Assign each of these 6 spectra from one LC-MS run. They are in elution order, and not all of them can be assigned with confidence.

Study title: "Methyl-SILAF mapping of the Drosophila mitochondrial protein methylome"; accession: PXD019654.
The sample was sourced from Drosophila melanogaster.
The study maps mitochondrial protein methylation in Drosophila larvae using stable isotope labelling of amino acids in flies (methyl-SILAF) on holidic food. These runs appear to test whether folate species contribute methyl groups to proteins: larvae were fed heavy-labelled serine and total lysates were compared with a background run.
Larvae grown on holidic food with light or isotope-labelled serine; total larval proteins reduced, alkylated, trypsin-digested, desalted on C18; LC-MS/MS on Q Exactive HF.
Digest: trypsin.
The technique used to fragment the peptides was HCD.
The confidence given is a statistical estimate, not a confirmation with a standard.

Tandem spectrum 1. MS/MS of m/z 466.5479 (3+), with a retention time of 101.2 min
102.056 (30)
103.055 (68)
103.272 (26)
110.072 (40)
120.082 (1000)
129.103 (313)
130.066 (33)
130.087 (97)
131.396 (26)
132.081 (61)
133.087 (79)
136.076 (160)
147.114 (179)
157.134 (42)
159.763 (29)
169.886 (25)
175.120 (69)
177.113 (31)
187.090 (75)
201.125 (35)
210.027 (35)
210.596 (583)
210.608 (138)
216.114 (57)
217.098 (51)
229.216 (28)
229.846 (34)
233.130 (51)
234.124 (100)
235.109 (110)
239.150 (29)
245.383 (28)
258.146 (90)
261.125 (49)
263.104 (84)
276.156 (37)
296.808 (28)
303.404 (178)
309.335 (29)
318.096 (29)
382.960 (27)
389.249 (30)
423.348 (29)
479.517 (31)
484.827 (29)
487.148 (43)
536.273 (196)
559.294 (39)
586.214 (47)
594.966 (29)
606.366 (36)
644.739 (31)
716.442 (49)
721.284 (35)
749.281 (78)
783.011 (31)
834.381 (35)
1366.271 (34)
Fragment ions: imm. E 102.06; imm. F 120.08; y1-H2O 129.10; y1-NH3 130.09; imm. Y 136.08; y1 147.11; int(PY-CO) 233.13; a2 235.11; y2-H2O 258.15; int(PY) 261.13; b2 263.10; y2 276.16; b4 487.15; y4 536.27; b5 586.21; a6 721.28; b6 749.28
Candidate peptides:
#1 FDSDVYLPYEK with a sodium ion in place of a proton (+21.982 Da); the site is not settled (confidence 90%)
Species: Drosophila melanogaster

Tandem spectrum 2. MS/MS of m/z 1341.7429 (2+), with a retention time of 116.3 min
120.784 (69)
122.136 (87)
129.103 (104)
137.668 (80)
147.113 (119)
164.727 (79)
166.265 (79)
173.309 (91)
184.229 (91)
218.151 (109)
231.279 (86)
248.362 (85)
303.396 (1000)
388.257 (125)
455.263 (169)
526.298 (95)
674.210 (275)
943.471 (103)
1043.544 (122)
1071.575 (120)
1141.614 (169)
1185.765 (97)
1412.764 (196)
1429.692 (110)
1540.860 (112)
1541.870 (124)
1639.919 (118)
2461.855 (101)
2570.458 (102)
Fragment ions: y1-H2O 129.10; y1 147.11; y2 218.15; y4 388.26; b6 455.26; b7 526.30; b11 943.47; b13 1141.61; y14 1412.76; y15 1540.86; y15 isotope 1541.87; y16 1639.92
Candidate peptides:
#1 AGAALAAGC[+57.0215]TVVVKPSEDTPLTALAVAK with an M+1 precursor (confidence 90%)
Theoretical neutral mass: 2680.4470 Da; Species: Drosophila melanogaster

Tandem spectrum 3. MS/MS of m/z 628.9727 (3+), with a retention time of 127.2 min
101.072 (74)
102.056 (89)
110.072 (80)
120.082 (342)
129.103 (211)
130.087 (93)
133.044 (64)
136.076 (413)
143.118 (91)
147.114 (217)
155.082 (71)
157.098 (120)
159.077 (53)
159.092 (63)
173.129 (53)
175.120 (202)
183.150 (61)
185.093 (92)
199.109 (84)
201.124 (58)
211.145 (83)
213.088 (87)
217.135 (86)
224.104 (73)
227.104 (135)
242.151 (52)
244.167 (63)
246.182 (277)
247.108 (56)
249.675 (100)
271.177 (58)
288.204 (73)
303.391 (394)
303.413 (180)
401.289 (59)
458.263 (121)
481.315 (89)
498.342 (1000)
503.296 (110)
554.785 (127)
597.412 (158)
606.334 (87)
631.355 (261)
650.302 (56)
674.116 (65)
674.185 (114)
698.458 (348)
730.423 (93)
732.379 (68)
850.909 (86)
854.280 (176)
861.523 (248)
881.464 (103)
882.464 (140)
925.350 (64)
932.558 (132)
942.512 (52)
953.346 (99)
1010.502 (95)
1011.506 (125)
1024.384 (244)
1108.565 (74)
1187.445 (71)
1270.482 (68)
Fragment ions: imm. E 102.06; imm. C(cam) 133.04; imm. Y 136.08; int(PG) 155.08; a2 157.10; imm. W 159.09; int(TV-CO) 173.13; y1 175.12; int(PL-CO) 183.15; b2 185.09; int(TV) 201.12; int(PL) 211.15; b3-H2O 224.10; y4++ 249.68; y2-NH3 271.18; y2 288.20; y3 401.29; y4-NH3 481.32; y4 498.34; y5 597.41; y6 698.46; y14++ 850.91; b7 854.28; y7 861.52; a8 925.35; y8 932.56; b8 953.35; b9 1024.38; b10 1187.45; b11-H2O 1270.48
Candidate peptides:
#1 SPGWDEC[+57.0215]VAYTVPLIR plus a sodium ion in place of a proton (+21.982 Da), site not determined (confidence 90%)
Species: Drosophila melanogaster

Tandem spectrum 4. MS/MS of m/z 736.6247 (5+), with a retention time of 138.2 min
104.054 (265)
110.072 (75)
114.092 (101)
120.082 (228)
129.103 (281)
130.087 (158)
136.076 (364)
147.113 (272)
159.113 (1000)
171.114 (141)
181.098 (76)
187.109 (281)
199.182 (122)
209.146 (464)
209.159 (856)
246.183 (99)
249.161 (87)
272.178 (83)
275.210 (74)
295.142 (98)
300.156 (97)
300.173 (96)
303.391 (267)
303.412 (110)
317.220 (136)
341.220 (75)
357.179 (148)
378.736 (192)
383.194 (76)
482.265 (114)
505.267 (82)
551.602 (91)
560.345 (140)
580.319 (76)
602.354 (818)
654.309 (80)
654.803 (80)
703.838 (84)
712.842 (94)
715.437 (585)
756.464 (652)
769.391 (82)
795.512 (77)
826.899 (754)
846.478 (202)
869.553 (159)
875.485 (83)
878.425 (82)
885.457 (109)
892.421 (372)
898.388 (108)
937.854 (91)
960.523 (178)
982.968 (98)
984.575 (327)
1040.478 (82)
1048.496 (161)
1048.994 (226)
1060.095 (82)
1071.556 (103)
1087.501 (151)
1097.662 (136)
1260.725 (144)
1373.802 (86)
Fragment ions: imm. H 110.07; y1-H2O 129.10; y1-NH3 130.09; imm. Y 136.08; y1 147.11; a2 159.11; b2 187.11; y2 275.21; int(IGE) 300.16; int(NEL) 357.18; y7++ 378.74; int(PVDA) 383.19; int(PVDAV) 482.27; int(IYLD) 505.27; y5 560.35; y7 756.46; y8 869.55; y9 984.58; y10 1097.66; y11 1260.73; y12 1373.80
Candidate peptides:
#1 SVYNELRQNTIGELLKPHLVIYLDLPVDAVKK with an M+1 precursor (confidence 85%)
Theoretical neutral mass: 3677.0556 Da; Species: Drosophila melanogaster

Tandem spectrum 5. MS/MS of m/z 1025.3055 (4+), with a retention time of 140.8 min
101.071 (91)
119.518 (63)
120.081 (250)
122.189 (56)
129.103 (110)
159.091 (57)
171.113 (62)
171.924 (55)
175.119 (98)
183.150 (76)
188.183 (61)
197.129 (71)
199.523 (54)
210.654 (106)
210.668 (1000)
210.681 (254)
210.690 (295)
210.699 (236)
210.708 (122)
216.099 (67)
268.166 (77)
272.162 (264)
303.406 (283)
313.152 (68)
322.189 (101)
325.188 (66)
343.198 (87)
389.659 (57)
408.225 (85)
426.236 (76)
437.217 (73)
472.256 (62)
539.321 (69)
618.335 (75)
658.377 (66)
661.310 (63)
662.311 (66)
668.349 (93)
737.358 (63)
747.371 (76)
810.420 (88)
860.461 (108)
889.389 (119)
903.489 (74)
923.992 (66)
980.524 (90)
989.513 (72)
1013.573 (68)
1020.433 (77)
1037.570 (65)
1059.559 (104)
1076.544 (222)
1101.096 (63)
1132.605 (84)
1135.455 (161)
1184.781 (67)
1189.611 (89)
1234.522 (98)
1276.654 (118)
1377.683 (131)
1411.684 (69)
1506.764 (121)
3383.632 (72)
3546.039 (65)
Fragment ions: imm. Q 101.07; y1 175.12; b3 272.16; b4-H2O 325.19; b4 343.20; int(PPVN) 408.23; b5-H2O 426.24; b6-H2O 539.32; y5 618.34; b7 658.38; b13-NH3++ 668.35; y6 747.37; y7 860.46; y16++ 923.99; y17++ 980.52; y8 989.51; b10 1059.56; y9 1076.54; y19++ 1101.10; y10 1189.61; y11 1276.65; y12 1377.68
Candidate peptides:
#1 TGIATLTMNRPPVNSQNVQLLLDLQTSISEIENNKSR with an M+3 precursor (confidence 80%)

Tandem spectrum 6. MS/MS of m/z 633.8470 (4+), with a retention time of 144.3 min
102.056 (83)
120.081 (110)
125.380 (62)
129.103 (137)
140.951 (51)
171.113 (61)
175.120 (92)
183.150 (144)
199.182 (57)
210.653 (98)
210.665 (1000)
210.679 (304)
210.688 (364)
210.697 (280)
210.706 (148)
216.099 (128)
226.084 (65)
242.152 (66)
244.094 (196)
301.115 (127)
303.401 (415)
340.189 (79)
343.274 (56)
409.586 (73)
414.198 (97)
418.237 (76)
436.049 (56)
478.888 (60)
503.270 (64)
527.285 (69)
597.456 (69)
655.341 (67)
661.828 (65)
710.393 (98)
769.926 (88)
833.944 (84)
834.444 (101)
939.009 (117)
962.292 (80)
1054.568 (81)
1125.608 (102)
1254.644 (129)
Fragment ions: imm. E 102.06; y1 175.12; a2 216.10; b2-H2O 226.08; b2 244.09; b3 301.12; int(PLE) 340.19; b4 414.20; b5 527.29; b6 655.34; y6 710.39; y15++ 833.94; y15++ isotope 834.44; y17++ 939.01; y9 1054.57; y10 1125.61; y11 1254.64
Candidate peptides:
#1 NEGLLQPLEGLIEATKDLGHIDR with an M+1 precursor (confidence 99%)
Theoretical neutral mass: 2530.3391 Da; Species: Drosophila melanogaster